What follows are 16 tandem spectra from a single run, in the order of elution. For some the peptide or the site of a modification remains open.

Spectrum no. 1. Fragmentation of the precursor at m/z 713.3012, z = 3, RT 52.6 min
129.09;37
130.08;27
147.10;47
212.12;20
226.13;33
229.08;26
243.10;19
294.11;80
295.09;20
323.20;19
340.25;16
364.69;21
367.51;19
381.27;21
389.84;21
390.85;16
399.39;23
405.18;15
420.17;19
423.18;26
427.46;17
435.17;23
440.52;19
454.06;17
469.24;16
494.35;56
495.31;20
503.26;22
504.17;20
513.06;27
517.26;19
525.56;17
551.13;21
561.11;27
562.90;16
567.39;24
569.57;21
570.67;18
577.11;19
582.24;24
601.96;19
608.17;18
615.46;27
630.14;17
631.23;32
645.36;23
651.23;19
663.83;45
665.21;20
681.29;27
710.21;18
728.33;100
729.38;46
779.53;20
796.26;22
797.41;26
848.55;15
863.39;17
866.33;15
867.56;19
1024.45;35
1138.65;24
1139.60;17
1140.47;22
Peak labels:
y1-H2O: 129.09
y1: 147.10
y3^2: 212.12
b2-NH3: 226.13
b2: 243.10
y2: 294.11
y6^2: 364.69
y3-H2O: 405.18
y3: 423.18
y4: 494.35
y4 M+1: 495.31
y5: 631.23
y6: 728.33
y6 M+1: 729.38
b7-NH3: 796.26
y7-H3PO4: 797.41
b8-H2O: 866.33
y10: 1140.47
Likeliest peptide: QNNNNNNANSGTS[Phospho]PHAEFK
Confidence: 0.90
Lower-ranked matches: none in contention
Mods: phosphorylation on S13; Elemental formula: C82H125N30O36P; Protein match: GTPase-activating protein SAC7 (SAC7, P17121); Taxon: Saccharomyces cerevisiae

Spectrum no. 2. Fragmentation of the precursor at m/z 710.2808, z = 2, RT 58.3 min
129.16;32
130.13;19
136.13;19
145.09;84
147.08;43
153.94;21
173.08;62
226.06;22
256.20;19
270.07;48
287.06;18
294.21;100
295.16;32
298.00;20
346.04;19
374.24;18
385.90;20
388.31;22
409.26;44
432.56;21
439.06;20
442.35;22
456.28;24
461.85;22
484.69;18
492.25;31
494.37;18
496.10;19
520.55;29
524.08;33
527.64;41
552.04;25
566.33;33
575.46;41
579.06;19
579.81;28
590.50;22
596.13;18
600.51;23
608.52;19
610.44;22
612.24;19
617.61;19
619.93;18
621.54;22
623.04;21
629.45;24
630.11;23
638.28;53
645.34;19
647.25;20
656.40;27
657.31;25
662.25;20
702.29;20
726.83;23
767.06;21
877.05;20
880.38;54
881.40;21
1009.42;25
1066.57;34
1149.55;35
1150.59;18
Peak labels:
y1-H2O: 129.16
a2: 145.09
y1: 147.08
b2: 173.08
b3-H3PO4: 256.20
y2: 294.21
y3: 409.26
y4: 524.08
y10-H3PO4^2: 575.46
y5: 638.28
y7: 880.38
y7 M+1: 881.40
y8: 1009.42
y9: 1066.57
y10-H3PO4: 1149.55
y10-H3PO4 M+1: 1150.59
Likeliest peptide: TAT[Phospho]GENQNDDFK
Confidence: 0.98
Lower-ranked matches: none in contention
Mods: phosphorylation on T3; Elemental formula: C54H83N16O27P; Protein match: Protein EFR3 (EFR3, Q03653); Taxon: Saccharomyces cerevisiae

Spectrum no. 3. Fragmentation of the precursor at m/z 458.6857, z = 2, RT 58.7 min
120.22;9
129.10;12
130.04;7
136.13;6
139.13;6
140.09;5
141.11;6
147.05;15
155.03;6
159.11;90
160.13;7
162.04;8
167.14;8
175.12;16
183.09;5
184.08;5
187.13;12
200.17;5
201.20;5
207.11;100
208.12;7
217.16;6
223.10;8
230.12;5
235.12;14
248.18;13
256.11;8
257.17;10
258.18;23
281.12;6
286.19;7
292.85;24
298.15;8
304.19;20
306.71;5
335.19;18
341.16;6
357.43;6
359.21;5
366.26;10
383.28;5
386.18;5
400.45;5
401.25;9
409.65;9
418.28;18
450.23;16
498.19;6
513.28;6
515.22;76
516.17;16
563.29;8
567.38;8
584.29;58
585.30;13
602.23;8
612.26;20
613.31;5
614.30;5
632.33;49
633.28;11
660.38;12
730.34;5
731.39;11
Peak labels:
F immonium: 120.22
y1: 175.12
a2: 207.11
b2-H2O: 217.16
b2: 235.12
y4^2: 258.18
y2-H2O: 286.19
y5-H3PO4^2: 292.85
y2 or b3-H3PO4: 304.19
y6-H3PO4^2: 366.26
b4-H3PO4 or y3-NH3: 401.25
prec-H3PO4^2: 409.65
y3: 418.28
y4-NH3: 498.19
y4: 515.22
y4 M+1: 516.17
y5-H3PO4: 584.29
y5-H3PO4 M+1: 585.30
y6-H3PO4: 731.39
Likeliest peptide: SFS[Phospho]PNER
Confidence: 0.98
Lower-ranked matches: none in contention
Mods: phosphorylation on S3; Elemental formula: C35H54N11O16P

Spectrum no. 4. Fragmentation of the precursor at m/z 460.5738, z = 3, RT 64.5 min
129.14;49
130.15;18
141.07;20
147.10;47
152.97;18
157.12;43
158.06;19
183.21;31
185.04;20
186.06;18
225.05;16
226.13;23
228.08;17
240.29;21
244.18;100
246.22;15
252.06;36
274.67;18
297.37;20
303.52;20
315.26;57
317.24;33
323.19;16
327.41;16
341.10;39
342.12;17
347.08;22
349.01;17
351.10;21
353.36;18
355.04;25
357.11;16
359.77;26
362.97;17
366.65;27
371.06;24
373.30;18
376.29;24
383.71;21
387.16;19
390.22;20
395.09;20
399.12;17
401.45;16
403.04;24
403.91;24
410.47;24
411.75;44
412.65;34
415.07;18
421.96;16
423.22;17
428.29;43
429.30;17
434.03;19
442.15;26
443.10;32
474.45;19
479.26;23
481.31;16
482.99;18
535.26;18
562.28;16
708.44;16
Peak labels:
y1-H2O: 129.14
y1: 147.10
y2-H2O: 226.13
b2: 228.08
y2: 244.18
y3: 315.26
b7^2: 383.71
Likeliest peptide: KVLS[Phospho]SNGGEIAPK
Confidence: 0.50
Lower-ranked matches: KVLSS[Phospho]NGGEIAPK [0.45]
The fragments leave the site open.
Protein match: Quinidine resistance protein 3 (QDR3, P38227); Taxon: Saccharomyces cerevisiae

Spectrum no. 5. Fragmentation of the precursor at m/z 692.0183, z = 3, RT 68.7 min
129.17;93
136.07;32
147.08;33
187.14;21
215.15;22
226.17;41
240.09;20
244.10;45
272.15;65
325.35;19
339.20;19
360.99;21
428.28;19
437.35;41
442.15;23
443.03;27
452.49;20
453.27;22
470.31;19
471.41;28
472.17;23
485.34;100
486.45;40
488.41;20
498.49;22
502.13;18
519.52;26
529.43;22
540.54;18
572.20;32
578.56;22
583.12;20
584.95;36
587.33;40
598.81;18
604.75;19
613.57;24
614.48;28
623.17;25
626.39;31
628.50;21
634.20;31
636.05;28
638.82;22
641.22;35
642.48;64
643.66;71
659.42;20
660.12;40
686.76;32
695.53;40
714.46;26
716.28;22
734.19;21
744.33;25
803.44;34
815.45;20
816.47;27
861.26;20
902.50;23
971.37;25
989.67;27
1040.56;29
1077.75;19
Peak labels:
b2^2 or y1-H2O: 129.17
y1: 147.08
b2-NH3: 240.09
b5-H2O: 470.31
y4: 485.34
y4 M+1: 486.45
b5: 488.41
b6 or y11^2: 587.33
y5: 613.57
prec-H3PO4^3: 659.42
y13-H3PO4^2: 695.53
y6: 714.46
b7: 734.19
y13^2: 744.33
b8-H3PO4: 803.44
y7: 815.45
y8: 902.50
y9: 989.67
Likeliest peptide: KQGSSVFS[Phospho]PSSSTTKPQIK
Confidence: 0.50
Lower-ranked matches: KQGSSVFSPS[Phospho]SSTTKPQIK [0.30]; KQGSSVFSPSS[Phospho]STTKPQIK [0.10]
The fragments leave the site open.
Protein match: Serine/threonine-protein kinase PKH3 (PKH3, Q03306); Taxon: Saccharomyces cerevisiae

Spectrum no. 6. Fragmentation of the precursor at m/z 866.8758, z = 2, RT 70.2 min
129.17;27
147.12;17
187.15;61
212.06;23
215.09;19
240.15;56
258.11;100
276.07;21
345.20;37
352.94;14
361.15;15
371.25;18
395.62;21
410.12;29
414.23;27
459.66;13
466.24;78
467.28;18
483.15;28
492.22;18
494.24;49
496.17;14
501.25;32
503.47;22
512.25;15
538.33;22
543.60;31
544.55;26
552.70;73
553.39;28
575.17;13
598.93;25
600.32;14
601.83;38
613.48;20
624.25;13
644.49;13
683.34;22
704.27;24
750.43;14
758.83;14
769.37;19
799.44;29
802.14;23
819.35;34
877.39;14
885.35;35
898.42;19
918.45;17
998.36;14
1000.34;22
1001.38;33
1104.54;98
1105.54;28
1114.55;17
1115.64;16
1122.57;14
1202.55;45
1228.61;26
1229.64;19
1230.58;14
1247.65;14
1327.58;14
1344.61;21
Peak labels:
y1-H2O: 129.17
y1: 147.12
b3-H2O: 258.11
b3: 276.07
y3: 345.20
a4: 361.15
b4-H2O: 371.25
y4-H3PO4: 414.23
y4-H2O: 494.24
y5-H3PO4 or y9^2: 501.25
y4: 512.25
b6-NH3: 600.32
a7: 704.27
y7: 799.44
b8: 819.35
y9: 1001.38
y12: 1344.61
Likeliest peptide: SSTINNDSDSLSS[Phospho]PTK
Confidence: 0.98
Lower-ranked matches: none in contention
Mods: phosphorylation on S13; Elemental formula: C65H110N19O34P; Protein match: Protein SSD1 (SSD1, P24276); Taxon: Saccharomyces cerevisiae

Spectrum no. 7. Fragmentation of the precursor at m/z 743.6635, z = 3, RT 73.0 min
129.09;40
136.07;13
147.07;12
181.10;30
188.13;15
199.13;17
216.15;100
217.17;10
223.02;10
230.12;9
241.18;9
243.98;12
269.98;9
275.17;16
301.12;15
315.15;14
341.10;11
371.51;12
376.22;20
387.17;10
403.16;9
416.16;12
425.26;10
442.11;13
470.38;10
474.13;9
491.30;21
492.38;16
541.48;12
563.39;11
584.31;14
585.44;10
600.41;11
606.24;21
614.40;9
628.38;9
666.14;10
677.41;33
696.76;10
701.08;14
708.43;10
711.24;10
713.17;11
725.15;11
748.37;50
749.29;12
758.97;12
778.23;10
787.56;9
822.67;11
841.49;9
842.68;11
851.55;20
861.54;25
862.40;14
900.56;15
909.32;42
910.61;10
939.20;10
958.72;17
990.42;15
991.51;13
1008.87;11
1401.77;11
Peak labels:
y1-H2O: 129.09
y1: 147.07
a2: 188.13
b2: 216.15
y2: 275.17
b3: 315.15
y3: 376.22
y4: 491.30
y5: 606.24
y6: 677.41
y12^2: 701.08
prec-H3PO4^3: 711.24
y7: 748.37
y7 M+1: 749.29
y14-H3PO4^2: 758.97
y15-H3PO4^2: 787.56
y17-H3PO4^2: 851.55
y8: 861.54
y8 M+1: 862.40
y17^2: 900.56
y18-H3PO4^2: 909.32
y9: 990.42
Likeliest peptide: SQVDGAGDVS[Phospho]NEEIAADDTKK
Confidence: 0.99
Lower-ranked matches: none in contention
Mods: phosphorylation on S10; Elemental formula: C86H142N25O42P; Protein match: Protein SOK2 (SOK2, P53438); Taxon: Saccharomyces cerevisiae

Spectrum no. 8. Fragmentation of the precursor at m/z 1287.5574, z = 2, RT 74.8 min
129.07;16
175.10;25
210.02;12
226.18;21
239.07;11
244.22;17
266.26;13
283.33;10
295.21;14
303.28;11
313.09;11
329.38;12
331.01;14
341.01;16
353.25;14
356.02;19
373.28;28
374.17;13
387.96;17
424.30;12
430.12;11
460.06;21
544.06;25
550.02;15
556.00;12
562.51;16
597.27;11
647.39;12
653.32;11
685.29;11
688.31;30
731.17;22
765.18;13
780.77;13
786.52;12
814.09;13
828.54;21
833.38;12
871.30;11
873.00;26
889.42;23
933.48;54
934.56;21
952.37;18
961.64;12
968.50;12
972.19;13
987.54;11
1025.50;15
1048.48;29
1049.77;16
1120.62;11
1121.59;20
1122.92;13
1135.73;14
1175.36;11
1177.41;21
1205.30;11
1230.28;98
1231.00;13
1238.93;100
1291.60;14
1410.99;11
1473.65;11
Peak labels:
y1: 175.10
b2-NH3: 226.18
y3: 373.28
y4: 460.06
b6: 688.31
y7 or a7: 731.17
b8-NH3: 871.30
y9: 933.48
y9 M+1: 934.56
b9: 987.54
y10: 1048.48
y11: 1177.41
prec-H3PO4^2: 1238.93
y12: 1291.60
Likeliest peptide: KNESNDAEVS[Phospho]ENEDTTGLTSPTR
Confidence: 0.95
Lower-ranked matches: none in contention
Mods: phosphorylation on S10; Elemental formula: C98H161N30O49P; Protein match: Ubiquitin carboxyl-terminal hydrolase 2 (UBP2, Q01476); Taxon: Saccharomyces cerevisiae

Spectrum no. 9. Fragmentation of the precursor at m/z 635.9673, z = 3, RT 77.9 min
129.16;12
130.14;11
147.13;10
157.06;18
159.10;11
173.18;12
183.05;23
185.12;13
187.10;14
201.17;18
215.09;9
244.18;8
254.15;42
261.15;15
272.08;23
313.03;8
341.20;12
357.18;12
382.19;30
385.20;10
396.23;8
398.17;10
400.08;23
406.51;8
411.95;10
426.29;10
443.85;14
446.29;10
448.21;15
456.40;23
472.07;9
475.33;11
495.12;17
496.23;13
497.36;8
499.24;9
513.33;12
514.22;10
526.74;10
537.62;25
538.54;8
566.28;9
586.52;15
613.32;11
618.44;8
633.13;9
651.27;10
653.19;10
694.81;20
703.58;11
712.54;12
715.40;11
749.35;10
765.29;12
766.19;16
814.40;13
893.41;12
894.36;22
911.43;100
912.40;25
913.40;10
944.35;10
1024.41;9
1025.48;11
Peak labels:
y1: 147.13
a2: 173.18
b2: 201.17
a3 or y2-NH3: 244.18
b3-H2O: 254.15
y2: 261.15
b3: 272.08
b4: 385.20
y3: 398.17
y8^2: 456.40
y4: 499.24
y5: 613.32
b7-H2O: 749.35
y7: 814.40
y8: 911.43
y8 M+1: 912.40
Likeliest peptide: LSAISS[Phospho]QDLPSNNTHNK
Confidence: 0.70
Lower-ranked matches: LSAIS[Phospho]SQDLPSNNTHNK [0.30]
The fragments leave the site open.
Protein match: DUB-associated factor 1 (DUF1, Q99247); Taxon: Saccharomyces cerevisiae

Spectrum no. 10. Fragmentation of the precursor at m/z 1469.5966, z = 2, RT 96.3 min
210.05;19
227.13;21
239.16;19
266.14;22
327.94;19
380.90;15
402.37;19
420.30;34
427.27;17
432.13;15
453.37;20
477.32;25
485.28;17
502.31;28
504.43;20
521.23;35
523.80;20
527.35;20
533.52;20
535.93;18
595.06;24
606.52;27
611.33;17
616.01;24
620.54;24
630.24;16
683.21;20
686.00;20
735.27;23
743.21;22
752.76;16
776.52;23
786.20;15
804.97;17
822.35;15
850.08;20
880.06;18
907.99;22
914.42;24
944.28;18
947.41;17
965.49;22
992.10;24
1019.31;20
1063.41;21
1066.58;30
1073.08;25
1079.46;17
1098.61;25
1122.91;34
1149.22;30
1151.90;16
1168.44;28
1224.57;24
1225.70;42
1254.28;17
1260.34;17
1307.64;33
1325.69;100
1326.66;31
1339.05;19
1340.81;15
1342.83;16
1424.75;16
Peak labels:
y4-H2O: 402.37
y4: 420.30
y5: 521.23
b5: 611.33
y6: 620.54
y7: 735.27
b7-H3PO4: 743.21
y9-H2O: 947.41
y9: 965.49
y10: 1066.58
y12: 1224.57
y13: 1325.69
y13 M+1: 1326.66
y14: 1424.75
Likeliest peptide: S[Phospho]NESLDDNEEEDGVTGTTTEDVTGTSR
Confidence: 0.60
Lower-ranked matches: SNES[Phospho]LDDNEEEDGVTGTTTEDVTGTSR [0.40]
The fragments leave the site open.
Protein match: Cruciform DNA-recognizing protein 1 (CRP1, P38845); Taxon: Saccharomyces cerevisiae

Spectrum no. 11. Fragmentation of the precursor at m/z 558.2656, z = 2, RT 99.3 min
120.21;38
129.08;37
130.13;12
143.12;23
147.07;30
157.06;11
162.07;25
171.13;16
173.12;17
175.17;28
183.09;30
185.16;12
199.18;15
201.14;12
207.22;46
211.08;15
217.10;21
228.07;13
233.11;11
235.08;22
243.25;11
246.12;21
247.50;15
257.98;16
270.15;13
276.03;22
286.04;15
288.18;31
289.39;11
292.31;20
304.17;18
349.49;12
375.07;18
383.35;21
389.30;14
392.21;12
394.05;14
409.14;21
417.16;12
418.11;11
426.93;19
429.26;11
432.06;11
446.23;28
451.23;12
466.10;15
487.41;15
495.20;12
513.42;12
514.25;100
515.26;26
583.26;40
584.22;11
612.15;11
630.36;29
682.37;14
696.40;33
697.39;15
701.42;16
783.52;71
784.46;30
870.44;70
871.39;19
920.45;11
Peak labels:
y1-H2O: 157.06
y1: 175.17
a2: 207.22
b2-H2O: 217.10
b2: 235.08
y2-H2O: 270.15
y2: 288.18
b3-H2O: 304.17
y3 or b4-H2O: 417.16
y4: 514.25
y4 M+1: 515.26
y5-H3PO4: 583.26
y6-H3PO4: 696.40
y6-H3PO4 M+1: 697.39
y7-H3PO4: 783.52
y7-H3PO4 M+1: 784.46
y8-H3PO4: 870.44
y8-H3PO4 M+1: 871.39
Likeliest peptide: FSSLS[Phospho]PELR
Confidence: 0.98
Lower-ranked matches: none in contention
Mods: phosphorylation on S5; Elemental formula: C46H75N12O18P; Protein match: Lysophospholipase NTE1 (NTE1, Q04958); Taxon: Saccharomyces cerevisiae

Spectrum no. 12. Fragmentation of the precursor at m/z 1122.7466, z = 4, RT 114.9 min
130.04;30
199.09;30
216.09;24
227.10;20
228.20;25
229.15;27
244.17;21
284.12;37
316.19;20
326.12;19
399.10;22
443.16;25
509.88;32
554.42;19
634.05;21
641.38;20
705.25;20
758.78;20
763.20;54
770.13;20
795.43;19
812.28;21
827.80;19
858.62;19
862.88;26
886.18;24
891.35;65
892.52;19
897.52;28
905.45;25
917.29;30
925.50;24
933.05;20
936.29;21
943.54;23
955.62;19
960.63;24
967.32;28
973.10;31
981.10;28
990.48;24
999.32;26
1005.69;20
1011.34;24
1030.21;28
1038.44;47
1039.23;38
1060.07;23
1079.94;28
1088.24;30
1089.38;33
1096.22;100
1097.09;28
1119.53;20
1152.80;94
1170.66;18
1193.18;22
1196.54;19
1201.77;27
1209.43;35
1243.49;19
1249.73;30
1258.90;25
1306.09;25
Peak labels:
y1-NH3: 130.04
a2: 199.09
b2: 227.10
b3: 284.12
y6: 705.25
y8: 891.35
y8 M+1: 892.52
b9-NH3: 925.50
y9: 990.48
y18^2: 1030.21
y20-H3PO4^2: 1096.22
y10: 1119.53
y21-H3PO4^2: 1152.80
b11: 1170.66
y21^2: 1201.77
y22-H3PO4^2: 1209.43
Likeliest peptide: IIGINNTESIDEDDDDDVLLDDS[Phospho]DNNTAKEEVEGEEGSRK
Confidence: 0.55
Lower-ranked matches: IIGINNTESIDEDDDDDVLLDDSDNNT[Phospho]AKEEVEGEEGSRK [0.35]
The fragments leave the site open.
Protein match: Pre-rRNA-processing protein PNO1 (PNO1, Q99216); Taxon: Saccharomyces cerevisiae

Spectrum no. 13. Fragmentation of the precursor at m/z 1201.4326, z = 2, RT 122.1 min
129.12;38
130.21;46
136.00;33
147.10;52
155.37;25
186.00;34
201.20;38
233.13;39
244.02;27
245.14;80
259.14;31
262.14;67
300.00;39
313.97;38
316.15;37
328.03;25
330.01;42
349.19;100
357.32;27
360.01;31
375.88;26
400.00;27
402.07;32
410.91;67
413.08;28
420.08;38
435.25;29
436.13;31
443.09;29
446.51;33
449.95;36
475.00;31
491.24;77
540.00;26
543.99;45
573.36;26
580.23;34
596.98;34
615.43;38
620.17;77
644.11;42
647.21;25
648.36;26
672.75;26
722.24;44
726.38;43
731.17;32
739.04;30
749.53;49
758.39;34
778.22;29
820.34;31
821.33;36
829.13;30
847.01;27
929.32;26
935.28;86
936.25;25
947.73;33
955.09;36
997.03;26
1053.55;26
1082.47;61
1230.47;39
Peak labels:
y1-H2O: 129.12
y1: 147.10
y2: 262.14
y3: 349.19
y4: 420.08
b4-H3PO4: 443.09
y5: 491.24
y11^2: 615.43
y6: 620.17
y8: 820.34
b8: 929.32
y9: 935.28
y9 M+1: 936.25
y19^2: 1053.55
y10: 1082.47
Likeliest peptide: ES[Phospho]DEDSDADEFFDAEEAASDK
Confidence: 0.75
Lower-ranked matches: ESDEDS[Phospho]DADEFFDAEEAASDK [0.25]
The fragments leave the site open.
Protein match: Oxysterol-binding protein homolog 1 (SWH1, P35845); Taxon: Saccharomyces cerevisiae

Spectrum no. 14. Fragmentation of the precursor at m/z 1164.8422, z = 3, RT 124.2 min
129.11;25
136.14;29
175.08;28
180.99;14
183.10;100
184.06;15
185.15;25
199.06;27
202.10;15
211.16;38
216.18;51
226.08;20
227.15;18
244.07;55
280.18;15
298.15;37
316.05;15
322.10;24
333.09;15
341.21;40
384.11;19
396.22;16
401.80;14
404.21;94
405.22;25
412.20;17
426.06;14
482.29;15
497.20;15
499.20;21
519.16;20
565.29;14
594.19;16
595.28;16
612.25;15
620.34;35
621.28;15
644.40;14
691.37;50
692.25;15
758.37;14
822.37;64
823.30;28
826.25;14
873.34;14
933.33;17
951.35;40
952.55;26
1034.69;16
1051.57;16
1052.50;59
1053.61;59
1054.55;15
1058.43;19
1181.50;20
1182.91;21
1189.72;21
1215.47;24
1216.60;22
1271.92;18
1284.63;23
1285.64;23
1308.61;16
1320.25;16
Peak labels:
Y immonium: 136.14
y1: 175.08
a2: 216.18
b2-H2O: 226.08
b2: 244.07
y3: 333.09
b3: 341.21
y4: 404.21
y4 M+1: 405.22
y5: 519.16
y6: 620.34
y6 M+1: 621.28
y7: 691.37
y7 M+1: 692.25
y8: 822.37
y8 M+1: 823.30
y9: 951.35
y9 M+1: 952.55
y10: 1052.50
y19-H3PO4^2: 1053.61
y11: 1215.47
y11 M+1: 1216.60
y12-H3PO4: 1284.63
y12-H3PO4 M+1: 1285.64
Likeliest peptide: NEPISNSLYSAIKDNEDGYS[Phospho]YTEMATDASAR
Confidence: 0.45
Lower-ranked matches: NEPISNSLYS[Phospho]AIKDNEDGYSYTEMATDASAR [0.15]; NEPIS[Phospho]NSLYSAIKDNEDGYSYTEMATDASAR [0.10]; NEPISNS[Phospho]LYSAIKDNEDGYSYTEMATDASAR [0.10]
The fragments leave the site open.
Protein match: Polyamine transporter 4 (TPO4, Q12256); Taxon: Saccharomyces cerevisiae

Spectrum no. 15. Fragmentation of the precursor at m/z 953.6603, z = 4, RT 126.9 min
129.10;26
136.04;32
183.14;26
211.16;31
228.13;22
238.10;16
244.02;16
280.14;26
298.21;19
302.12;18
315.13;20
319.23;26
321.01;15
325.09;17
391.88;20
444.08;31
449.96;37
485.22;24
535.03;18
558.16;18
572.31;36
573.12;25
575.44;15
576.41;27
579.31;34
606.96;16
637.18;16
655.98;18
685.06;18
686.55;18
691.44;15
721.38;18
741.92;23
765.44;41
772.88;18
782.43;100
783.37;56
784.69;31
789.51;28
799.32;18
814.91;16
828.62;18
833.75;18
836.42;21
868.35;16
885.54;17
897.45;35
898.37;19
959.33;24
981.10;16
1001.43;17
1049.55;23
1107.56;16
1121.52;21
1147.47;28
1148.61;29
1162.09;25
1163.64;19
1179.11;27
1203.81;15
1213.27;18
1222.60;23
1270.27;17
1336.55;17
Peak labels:
Y immonium: 136.04
b2: 244.02
b6-H3PO4^2: 321.01
y7^2: 391.88
b4: 444.08
y5: 572.31
y7-NH3: 765.44
y7: 782.43
y7 M+1: 783.37
b13-H3PO4^2: 784.69
b13^2: 833.75
b7: 868.35
y8: 897.45
y8 M+1: 898.37
y18^2: 1001.43
y10: 1147.47
b20^2: 1163.64
b21-H3PO4^2: 1179.11
Likeliest peptide: SREAQS[Phospho]EES[Phospho]EDEESGSKENGEPLSYDPLGNLIR
Confidence: 0.30
Lower-ranked matches: SREAQS[Phospho]EESEDEES[Phospho]GSKENGEPLSYDPLGNLIR [0.20]; SREAQS[Phospho]EESEDEESGS[Phospho]KENGEPLSYDPLGNLIR [0.15]; S[Phospho]REAQSEES[Phospho]EDEESGSKENGEPLSYDPLGNLIR [0.10]
The fragments leave the site open.

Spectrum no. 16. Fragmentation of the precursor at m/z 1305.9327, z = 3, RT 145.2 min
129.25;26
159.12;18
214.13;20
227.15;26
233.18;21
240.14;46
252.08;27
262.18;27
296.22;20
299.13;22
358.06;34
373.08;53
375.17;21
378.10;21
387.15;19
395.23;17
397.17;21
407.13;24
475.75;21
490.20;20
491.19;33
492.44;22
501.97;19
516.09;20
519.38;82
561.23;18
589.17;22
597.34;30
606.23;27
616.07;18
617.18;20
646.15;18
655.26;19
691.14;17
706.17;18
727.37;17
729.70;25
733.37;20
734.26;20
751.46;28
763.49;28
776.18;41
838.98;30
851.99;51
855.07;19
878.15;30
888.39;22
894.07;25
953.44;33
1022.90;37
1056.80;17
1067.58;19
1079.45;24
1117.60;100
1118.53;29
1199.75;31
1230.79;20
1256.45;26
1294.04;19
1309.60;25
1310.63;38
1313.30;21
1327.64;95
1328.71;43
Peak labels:
W immonium: 159.12
b2-H2O: 240.14
y2: 262.18
a3: 397.17
b3-H2O: 407.13
y4: 490.20
y6-H2O: 733.37
y6: 751.46
b7-H3PO4: 763.49
y8: 953.44
y9: 1067.58
y11-H2O: 1309.60
y11-NH3: 1310.63
y11: 1327.64
y11 M+1: 1328.71
Likeliest peptide: EKS[Phospho]PIPEMPSWFSSTASQQLYNPYNTTNFVEDK
Confidence: 0.80
Lower-ranked matches: none in contention

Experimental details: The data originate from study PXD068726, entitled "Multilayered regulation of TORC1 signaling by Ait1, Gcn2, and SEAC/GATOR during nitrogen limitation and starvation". The analysed material came from Saccharomyces cerevisiae. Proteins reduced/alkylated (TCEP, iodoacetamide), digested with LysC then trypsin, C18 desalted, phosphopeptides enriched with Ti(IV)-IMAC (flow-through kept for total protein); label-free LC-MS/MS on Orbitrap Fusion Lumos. Digested with trypsin. What were the spectra measured on? Orbitrap Fusion Lumos. Low-resolution MS/MS; allow 0.5 m/z on fragment masses.